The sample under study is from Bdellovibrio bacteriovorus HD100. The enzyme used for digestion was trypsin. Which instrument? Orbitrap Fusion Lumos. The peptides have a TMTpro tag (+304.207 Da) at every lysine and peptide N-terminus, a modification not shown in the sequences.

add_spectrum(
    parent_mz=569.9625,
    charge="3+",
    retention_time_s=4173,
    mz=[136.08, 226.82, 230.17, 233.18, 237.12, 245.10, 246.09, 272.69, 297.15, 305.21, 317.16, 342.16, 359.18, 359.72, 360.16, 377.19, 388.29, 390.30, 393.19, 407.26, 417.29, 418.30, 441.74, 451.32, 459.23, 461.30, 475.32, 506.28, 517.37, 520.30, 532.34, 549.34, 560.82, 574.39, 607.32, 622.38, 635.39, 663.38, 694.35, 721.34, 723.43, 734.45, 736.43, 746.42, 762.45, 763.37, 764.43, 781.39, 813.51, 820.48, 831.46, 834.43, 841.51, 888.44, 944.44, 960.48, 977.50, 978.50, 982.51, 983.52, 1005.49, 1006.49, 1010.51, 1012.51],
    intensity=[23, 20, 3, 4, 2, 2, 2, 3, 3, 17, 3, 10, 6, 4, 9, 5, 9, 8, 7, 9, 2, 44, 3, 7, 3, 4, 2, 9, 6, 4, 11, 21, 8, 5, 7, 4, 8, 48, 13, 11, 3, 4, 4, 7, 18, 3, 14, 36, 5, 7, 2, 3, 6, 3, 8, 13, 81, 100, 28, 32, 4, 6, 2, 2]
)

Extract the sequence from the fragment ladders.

The neutral mass calculated from the precursor m/z 569.9625 and charge 3+ is 1706.866 Da.

We read the y series from the C-terminus, starting from water plus a proton (19.018):
y(n) 393.19: +374.17 = a gap, left open
y(n) 506.28: +113.09 = L/I
y(n) 607.32: +101.04 = T
y(n) 694.35: +87.03 = S
y(n) 781.39: +87.04 = S
y(n) 944.44: +163.05 = Y
The gap from the last y ion to the whole peptide (MH+) is 763.43, which corresponds to a gap, left open

Reading from the N-terminal end, the b series starts at a proton (1.007):
b1 418.30: +417.29 = L/I with the terminal +304.21
b2 549.34: +131.04 = M
b3 663.38: +114.04 = N
b4 764.43: +101.05 = T

Sequence with mass gaps: LMNTYSSTL<374.17>. Leu and Ile weigh the same, so both are written L.

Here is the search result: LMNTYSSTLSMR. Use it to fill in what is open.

SMR accounts for the 374.17 gap (calc. 374.174).
Whole peptide: calculated 1706.866 Da, measured 1706.866.

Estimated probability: 99%
Fragment ions: {"y3 +SMR": 393.19, "y4 +L": 506.28, "y5 +T": 607.32, "y6 +S": 694.35, "y7 +S": 781.39, "y8 +Y": 944.44, "b1 +L": 418.30, "b2 +M": 549.34, "b3 +N": 663.38, "b4 +T": 764.43, "y7-H2O": 763.37, "b4-H2O": 746.42, "a1": 390.30, "a3": 635.39, "a4": 736.43, "imm. Y": 136.08, "intact tag": 305.21}